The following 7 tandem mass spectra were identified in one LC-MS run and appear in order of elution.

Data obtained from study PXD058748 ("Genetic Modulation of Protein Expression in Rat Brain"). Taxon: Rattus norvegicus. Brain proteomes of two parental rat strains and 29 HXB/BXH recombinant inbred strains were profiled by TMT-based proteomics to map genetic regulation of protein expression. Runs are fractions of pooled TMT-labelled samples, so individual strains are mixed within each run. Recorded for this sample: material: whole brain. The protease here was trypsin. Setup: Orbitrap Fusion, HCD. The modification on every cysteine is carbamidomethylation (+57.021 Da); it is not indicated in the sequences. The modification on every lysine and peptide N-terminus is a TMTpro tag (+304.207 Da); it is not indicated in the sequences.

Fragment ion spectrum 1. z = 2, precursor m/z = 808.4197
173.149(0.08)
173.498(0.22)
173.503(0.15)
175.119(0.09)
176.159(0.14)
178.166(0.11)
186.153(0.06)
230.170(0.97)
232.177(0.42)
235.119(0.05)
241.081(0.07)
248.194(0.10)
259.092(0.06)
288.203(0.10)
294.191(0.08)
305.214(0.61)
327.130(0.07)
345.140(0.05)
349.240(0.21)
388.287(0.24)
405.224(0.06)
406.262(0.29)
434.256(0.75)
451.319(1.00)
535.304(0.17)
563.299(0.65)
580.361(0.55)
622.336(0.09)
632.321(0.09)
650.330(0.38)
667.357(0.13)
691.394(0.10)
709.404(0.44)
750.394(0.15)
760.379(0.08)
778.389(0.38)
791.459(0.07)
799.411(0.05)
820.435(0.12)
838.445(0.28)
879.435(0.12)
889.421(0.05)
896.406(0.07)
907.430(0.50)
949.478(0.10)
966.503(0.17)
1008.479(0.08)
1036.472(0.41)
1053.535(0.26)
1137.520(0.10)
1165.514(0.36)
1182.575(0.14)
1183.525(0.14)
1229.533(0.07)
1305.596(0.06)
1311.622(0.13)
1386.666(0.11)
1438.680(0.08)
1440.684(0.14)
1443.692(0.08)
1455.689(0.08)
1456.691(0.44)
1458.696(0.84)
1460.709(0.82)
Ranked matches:
#1 EESQEEEK	99%
Mods: only the fixed ones
Chemical formula: C55[13C]14H112N12[15N]4O27
Calculated mass: 1614.8234 Da
Precursor mass error: +0.9 ppm
Neutral mass: 1614.825 Da
Assignments: y1 +K = 451.319 | y2 +E = 580.361 | y3 +E = 709.404 | y4 +E = 838.445 | y5 +Q = 966.503 | y6 +S = 1053.535 | y7 +E = 1182.575 | b1 +E = 434.256 | b2 +E = 563.299 | b3 +S = 650.330 | b4 +Q = 778.389 | b5 +E = 907.430 | b6 +E = 1036.472 | b7 +E = 1165.514 | y3-H2O = 691.394 | y4-H2O = 820.435 | y5-NH3 = 949.478 | b3-H2O = 632.321 | b4-H2O = 760.379 | b5-H2O = 889.421 | a1 = 406.262 | a2 = 535.304 | a3 = 622.336 | a4 = 750.394 | a5 = 879.435 | a6 = 1008.479 | a7 = 1137.520 | precursor-H2O^2 = 799.411 | int(EE-H2O) = 241.081 | int(EE) = 259.092 | int(ESQ-H2O) = 327.130 | int(ESQ) = 345.140 | cleaved tag = 305.214

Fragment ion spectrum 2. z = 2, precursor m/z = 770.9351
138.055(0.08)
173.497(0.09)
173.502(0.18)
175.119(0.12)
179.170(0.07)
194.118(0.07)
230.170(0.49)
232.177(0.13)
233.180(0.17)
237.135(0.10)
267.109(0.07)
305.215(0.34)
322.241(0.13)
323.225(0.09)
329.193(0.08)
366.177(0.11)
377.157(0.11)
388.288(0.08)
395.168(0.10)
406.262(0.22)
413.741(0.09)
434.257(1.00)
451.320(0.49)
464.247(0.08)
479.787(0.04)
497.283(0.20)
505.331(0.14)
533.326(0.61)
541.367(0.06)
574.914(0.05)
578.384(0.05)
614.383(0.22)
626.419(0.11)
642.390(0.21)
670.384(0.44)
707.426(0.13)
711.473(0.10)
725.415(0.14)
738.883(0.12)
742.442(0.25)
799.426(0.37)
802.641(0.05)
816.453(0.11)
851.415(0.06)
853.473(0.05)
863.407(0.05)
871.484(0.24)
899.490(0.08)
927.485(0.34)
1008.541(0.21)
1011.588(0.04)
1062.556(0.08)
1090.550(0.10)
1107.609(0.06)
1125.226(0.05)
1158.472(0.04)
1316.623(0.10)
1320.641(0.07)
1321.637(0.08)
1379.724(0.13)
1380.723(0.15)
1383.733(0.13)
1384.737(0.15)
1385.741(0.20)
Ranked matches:
#1 EVHEQYK	99%
Mods: only the fixed ones
Chemical formula: C57[13C]14H111N13[15N]4O20
Calculated mass: 1539.8542 Da
Precursor mass error: +0.9 ppm
Neutral mass: 1539.856 Da
Assignments: y1 +K = 451.320 | y2 +Y = 614.383 | y3 +Q = 742.442 | y4 +E = 871.484 | y5 +H = 1008.541 | y6 +V = 1107.609 | b1 +E = 434.257 | b2 +V = 533.326 | b3 +H = 670.384 | b4 +E = 799.426 | b5 +Q = 927.485 | b5^2 = 464.247 | b6 +Y = 1090.550 | y3-NH3 = 725.415 | y4-H2O = 853.473 | a1 = 406.262 | a2 = 505.331 | a3 = 642.390 | a5 = 899.490 | a6 = 1062.556 | int(VH) = 237.135 | int(HE) = 267.109 | int(VHE) = 366.177 | int(HEQ-H2O) = 377.157 | int(HEQ) = 395.168 | cleaved tag = 305.215

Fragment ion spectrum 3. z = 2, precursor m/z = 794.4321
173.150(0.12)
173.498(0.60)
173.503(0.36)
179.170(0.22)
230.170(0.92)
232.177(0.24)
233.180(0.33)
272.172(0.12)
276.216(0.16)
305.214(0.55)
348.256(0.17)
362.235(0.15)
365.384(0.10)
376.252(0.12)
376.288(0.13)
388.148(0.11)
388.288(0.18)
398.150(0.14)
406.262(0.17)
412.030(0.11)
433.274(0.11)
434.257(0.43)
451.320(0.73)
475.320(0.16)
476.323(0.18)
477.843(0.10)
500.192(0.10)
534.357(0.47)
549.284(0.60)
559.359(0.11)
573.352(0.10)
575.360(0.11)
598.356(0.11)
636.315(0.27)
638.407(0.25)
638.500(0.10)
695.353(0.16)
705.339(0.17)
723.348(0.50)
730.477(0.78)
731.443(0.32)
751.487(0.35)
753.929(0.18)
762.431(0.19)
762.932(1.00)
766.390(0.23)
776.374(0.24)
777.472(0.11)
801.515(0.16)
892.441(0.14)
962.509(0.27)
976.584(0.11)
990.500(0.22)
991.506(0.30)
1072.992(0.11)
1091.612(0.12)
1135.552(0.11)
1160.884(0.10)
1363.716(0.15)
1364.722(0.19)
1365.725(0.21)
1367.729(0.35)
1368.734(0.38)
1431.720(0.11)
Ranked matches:
#1 EDSSAPVM(ox)K	99%
Mods: oxidation on M8
Chemical formula: C55[13C]14H116N12[15N]4O23S
Calculated mass: 1586.8471 Da
Precursor mass error: +1.6 ppm
Neutral mass: 1586.850 Da
Assignments: y1 +K = 451.320 | y2 +M(ox) = 598.356 | b1 +E = 434.257 | b2 +D = 549.284 | b3 +S = 636.315 | b4 +S = 723.348 | b7 +APV = 990.500 | y2-CH4SO = 534.357 | y4-CH4SO = 730.477 | y5-CH4SO = 801.515 | b4-H2O = 705.339 | b5-H2O = 776.374 | a1 = 406.262 | a4 = 695.353 | a7 = 962.509 | precursor-CH4SO^2 = 762.431 | cleaved tag = 305.214

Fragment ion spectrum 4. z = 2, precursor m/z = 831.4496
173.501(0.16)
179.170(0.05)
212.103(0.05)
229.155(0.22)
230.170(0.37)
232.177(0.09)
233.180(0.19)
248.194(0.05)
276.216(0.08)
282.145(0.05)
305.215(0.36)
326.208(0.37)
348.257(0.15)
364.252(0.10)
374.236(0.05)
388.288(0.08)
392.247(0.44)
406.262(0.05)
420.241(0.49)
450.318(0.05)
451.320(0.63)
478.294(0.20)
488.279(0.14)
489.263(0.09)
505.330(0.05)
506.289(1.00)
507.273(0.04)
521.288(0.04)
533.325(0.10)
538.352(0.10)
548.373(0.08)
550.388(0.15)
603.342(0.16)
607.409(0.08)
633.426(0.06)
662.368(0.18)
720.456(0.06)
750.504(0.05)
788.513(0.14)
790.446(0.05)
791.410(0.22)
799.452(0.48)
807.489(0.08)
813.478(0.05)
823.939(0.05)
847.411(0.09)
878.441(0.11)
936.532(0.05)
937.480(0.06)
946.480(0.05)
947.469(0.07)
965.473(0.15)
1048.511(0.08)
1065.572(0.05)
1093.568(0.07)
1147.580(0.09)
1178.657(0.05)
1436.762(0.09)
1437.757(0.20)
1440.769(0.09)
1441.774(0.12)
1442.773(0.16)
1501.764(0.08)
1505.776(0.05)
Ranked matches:
#1 DIEESSM(ox)VK	99%
Mods: oxidation on M7
Chemical formula: C58[13C]14H122N12[15N]4O25S
Calculated mass: 1660.8839 Da
Precursor mass error: +0.5 ppm
Neutral mass: 1660.885 Da
Assignments: y1 +K = 451.320 | y2 +V = 550.388 | b1 +D = 420.241 | b2 +I = 533.325 | b3 +E = 662.368 | b4 +E = 791.410 | b5 +S = 878.441 | b6 +S = 965.473 | y3-CH4SO = 633.426 | y4-CH4SO = 720.456 | y5-CH4SO = 807.489 | y6-CH4SO = 936.532 | y7-CH4SO = 1065.572 | y8-CH4SO = 1178.657 | b6-H2O = 947.469 | b7-CH4SO = 1048.511 | b8-CH4SO = 1147.580 | a1 = 392.247 | a2 = 505.330 | a6 = 937.480 | precursor-CH4SO^2 = 799.452 | cleaved tag = 305.215

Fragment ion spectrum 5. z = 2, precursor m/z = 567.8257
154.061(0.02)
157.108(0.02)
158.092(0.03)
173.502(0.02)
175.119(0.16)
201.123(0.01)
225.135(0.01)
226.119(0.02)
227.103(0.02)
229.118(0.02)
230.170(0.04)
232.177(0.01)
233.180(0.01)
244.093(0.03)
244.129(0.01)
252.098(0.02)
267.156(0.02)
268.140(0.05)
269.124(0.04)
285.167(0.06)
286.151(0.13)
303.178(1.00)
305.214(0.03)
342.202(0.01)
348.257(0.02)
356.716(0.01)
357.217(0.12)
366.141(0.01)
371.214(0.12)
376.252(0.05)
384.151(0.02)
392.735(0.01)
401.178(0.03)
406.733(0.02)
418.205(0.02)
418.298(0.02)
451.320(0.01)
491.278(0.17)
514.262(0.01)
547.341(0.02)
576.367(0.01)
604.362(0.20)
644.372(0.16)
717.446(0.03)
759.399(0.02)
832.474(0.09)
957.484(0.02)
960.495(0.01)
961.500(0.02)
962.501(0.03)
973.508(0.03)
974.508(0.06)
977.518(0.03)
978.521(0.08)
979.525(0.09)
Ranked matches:
#1 ADLLDQR	99%
Mods: only the fixed ones
Chemical formula: C42[13C]7H84N12[15N]2O16
Calculated mass: 1133.6365 Da
Precursor mass error: +0.3 ppm
Neutral mass: 1133.637 Da
Assignments: y1 +R = 175.119 | y2 +Q = 303.178 | y3 +D = 418.205 | y5 +LL = 644.372 | y6 +D = 759.399 | b1 +A = 376.252 | b2 +D = 491.278 | b3 +L = 604.362 | b4 +L = 717.446 | b5 +D = 832.474 | y1-H2O = 157.108 | y1-NH3 = 158.092 | y2-H2O = 285.167 | y2-NH3 = 286.151 | y3-NH3 = 401.178 | y4-NH3 = 514.262 | a1 = 348.257 | a3 = 576.367 | int(DL-CO) = 201.123 | int(DL) = 229.118 | int(DQ) = 244.093 | int(DLL) = 342.202 | cleaved tag = 305.214

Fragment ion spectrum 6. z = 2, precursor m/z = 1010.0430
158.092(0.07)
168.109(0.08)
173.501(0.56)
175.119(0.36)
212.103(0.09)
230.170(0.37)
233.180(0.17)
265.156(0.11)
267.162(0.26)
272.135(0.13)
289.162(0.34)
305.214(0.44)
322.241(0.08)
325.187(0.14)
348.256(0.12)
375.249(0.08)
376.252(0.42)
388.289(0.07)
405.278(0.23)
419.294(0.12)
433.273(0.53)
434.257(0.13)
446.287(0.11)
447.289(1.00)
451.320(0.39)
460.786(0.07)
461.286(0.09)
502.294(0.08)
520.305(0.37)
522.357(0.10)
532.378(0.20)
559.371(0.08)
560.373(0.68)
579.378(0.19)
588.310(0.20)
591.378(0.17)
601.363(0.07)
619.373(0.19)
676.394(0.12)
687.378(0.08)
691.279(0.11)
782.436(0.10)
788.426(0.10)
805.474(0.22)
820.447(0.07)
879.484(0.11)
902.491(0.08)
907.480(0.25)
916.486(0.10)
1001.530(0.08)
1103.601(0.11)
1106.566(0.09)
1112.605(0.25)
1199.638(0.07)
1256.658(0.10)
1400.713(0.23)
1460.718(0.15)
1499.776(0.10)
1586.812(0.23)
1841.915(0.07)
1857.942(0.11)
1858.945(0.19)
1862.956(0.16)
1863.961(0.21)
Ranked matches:
#1 QSVGSGSPVQTVGLENR	99%
Mods: only the fixed ones
Chemical formula: C78[13C]7H144N24[15N]2O30
Calculated mass: 2018.0717 Da
Precursor mass error: -0.1 ppm
Neutral mass: 2018.071 Da
Assignments: y1 +R = 175.119 | y2 +N = 289.162 | y5 +GLE = 588.310 | y6 +V = 687.378 | y7 +T = 788.426 | y8 +Q = 916.486 | y10 +PV = 1112.605 | y11 +S = 1199.638 | y12 +G = 1256.658 | y14 +GS = 1400.713 | y15 +V = 1499.776 | y16 +S = 1586.812 | b1 +Q = 433.273 | b2 +S = 520.305 | b3 +V = 619.373 | b4 +G = 676.394 | b6 +SG = 820.447 | b7 +S = 907.480 | b9 +PV = 1103.601 | y1-NH3 = 158.092 | y2-NH3 = 272.135 | b2-H2O = 502.294 | b3-H2O = 601.363 | a1 = 405.278 | a3 = 591.378 | a7 = 879.484 | precursor-NH3^2 = 1001.530 | int(PVQ) = 325.187 | cleaved tag = 305.214

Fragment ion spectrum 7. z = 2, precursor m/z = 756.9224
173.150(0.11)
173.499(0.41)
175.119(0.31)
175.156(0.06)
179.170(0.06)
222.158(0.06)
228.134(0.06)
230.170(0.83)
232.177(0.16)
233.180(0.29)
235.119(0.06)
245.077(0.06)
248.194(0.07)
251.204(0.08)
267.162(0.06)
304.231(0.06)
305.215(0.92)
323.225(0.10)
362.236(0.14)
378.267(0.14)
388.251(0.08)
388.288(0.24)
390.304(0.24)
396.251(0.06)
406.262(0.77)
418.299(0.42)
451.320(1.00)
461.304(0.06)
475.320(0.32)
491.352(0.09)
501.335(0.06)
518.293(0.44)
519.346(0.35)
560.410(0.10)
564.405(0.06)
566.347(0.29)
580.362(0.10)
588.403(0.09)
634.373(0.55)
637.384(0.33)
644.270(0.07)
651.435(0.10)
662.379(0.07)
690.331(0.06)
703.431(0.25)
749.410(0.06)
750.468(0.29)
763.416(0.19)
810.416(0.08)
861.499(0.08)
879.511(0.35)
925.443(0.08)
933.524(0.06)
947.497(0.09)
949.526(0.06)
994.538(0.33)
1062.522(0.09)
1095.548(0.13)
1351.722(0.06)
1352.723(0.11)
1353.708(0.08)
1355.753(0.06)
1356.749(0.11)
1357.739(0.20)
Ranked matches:
#1 IGIDEDDK	99%
Mods: only the fixed ones
Chemical formula: C53[13C]14H111N11[15N]4O23
Calculated mass: 1511.8328 Da
Precursor mass error: -1.7 ppm
Neutral mass: 1511.830 Da
Assignments: y1 +K = 451.320 | y2 +D = 566.347 | y4 +ED = 810.416 | y5 +D = 925.443 | y7 +GI = 1095.548 | b1 +I = 418.299 | b2 +G = 475.320 | b3 +I = 588.403 | b4 +D = 703.431 | b6 +ED = 947.497 | b7 +D = 1062.522 | a1 = 390.304 | a3 = 560.410 | cleaved tag = 305.215